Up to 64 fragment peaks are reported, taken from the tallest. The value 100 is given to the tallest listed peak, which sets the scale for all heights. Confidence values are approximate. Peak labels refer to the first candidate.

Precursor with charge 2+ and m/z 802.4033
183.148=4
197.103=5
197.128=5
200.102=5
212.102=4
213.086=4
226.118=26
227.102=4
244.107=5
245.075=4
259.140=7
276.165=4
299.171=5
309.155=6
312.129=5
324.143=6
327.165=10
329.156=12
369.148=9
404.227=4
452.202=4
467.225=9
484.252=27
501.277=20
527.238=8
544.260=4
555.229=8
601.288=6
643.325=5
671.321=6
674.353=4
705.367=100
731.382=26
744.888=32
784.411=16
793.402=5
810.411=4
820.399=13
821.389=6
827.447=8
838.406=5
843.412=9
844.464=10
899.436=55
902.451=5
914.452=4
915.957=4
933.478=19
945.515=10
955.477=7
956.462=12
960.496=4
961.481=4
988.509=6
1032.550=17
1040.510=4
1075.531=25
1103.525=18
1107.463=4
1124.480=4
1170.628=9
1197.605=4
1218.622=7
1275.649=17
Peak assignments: 276.165: y2 +TR, 404.227: y3 +Q, 501.277: y4 +P, 705.367: y6 +GF, 820.399: y7 +D, 933.478: y8 +L, 1032.550: y9 +V, 1218.622: y10 +W, 1275.649: y11 +G, 744.888: y13++ +GR, 329.156: b3 +DGR, 671.321: b6 +GWV, 784.411: b7 +L, 899.436: b8 +D, 956.462: b9 +G, 1103.525: b10 +F, 259.140: y2-NH3, 484.252: y4-NH3, 312.129: b3-NH3, 369.148: b4-NH3, 555.229: b5-NH3, 1075.531: a10, 793.402: p-H2O++, 226.118: int. PQ, 244.107: int. GW, 309.155: int. PQT-H2O, 327.165: int. PQT
Match: DGRGWVLDGFPQTR
Match probability: 99%
Modifications: none | Monoisotopic mass: 1602.7903 Da | Mass error: +1.1 ppm | Matched intensity: 68% | Bonds covered: 11 of 13 | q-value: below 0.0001 | Protein: Uncharacterized protein (LMXM_16_0020, E9AQF8) | Location: 106-119 | Organism: Leishmania mexicana | Observed mass: 1602.792 Da
Probably mixed in: WHQC[+57.0215]LLNGDLPQTIGGGIGQSR, 3+, precursor 803.07. Ions: 324.143: b2, 452.202: b3, 674.353: y7, 731.382: y8, 838.406: b6, 844.464: y9, 945.515: y10, 1170.628: y12

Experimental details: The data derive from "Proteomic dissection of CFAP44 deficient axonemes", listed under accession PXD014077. Sample organism: Leishmania mexicana MHOM/GT/2001/U1103. Sample details: strain: MHOM/GT/2001/U1103 Cas9 T7; material: flagellar skeletons (axonemes) of promastigotes; genotype: parental (Cas9 T7); extract: detergent- and salt-insoluble flagellar skeleton fraction. Proteins were cut into peptides with trypsin. The instrument in this experiment was Q Exactive; ions were fragmented by HCD.